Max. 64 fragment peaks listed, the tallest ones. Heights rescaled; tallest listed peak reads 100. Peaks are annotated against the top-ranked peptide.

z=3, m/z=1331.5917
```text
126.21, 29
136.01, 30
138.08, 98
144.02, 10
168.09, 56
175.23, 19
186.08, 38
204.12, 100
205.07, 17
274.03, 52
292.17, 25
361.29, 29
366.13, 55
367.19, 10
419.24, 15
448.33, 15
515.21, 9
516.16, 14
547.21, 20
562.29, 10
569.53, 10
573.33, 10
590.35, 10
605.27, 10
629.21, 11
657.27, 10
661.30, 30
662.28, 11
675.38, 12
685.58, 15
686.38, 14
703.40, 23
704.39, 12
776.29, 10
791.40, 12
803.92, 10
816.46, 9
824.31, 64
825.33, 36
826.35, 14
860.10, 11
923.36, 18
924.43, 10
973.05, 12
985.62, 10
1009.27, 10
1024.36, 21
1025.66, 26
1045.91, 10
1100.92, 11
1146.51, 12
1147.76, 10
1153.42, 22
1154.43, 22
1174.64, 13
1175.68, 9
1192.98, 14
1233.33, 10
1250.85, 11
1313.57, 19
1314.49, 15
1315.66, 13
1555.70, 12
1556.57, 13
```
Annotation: 175.23 is y1, 361.29 is y2, 547.21 is y4, 274.03 is y4++, 661.30 is y5, 824.31 is y6, 923.36 is y7, 1024.36 is y8, 1153.42 is y9, 1313.57 is y10, 657.27 is y10++, 1556.57 is y13, 985.62 is y16++, 590.35 is b6, 703.40 is b7, 816.46 is b8, 1174.64 is b11, 573.33 is b6-NH3, 562.29 is a6, 675.38 is a7, 136.01 is imm(Y), 662.28 is y5 13C, 704.39 is b7 13C, 825.33 is y6 13C, 924.43 is y7 13C, 1175.68 is b11 13C, 1314.49 is y10 13C
Peptide: AALGYNILTQEDAQSVYDASYYGGQ(deam)C(cam)ETVYNGEWR
Match confidence: long shot
Alternative assignments: AALGYNILTQEDAQSVYDASYYGGQC(cam)ETVYNGEWR at M+1 - long shot; AALGYNILTQEDAQ(deam)SVYDASYYGGQC(cam)ETVYNGEWR - long shot; AALGYNILTQ(deam)EDAQSVYDASYYGGQC(cam)ETVYNGEWR - long shot
From protein: Complement component C8 alpha chain (C8A, P07357)
Position in protein: 152-186

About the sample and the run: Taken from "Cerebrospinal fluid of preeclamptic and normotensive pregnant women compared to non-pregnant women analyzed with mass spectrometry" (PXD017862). Biological source: Homo sapiens. Proteins were digested with trypsin. MS instrument: Orbitrap Fusion Lumos | fragmentation: HCD. Fragment tolerance: 0.5 m/z.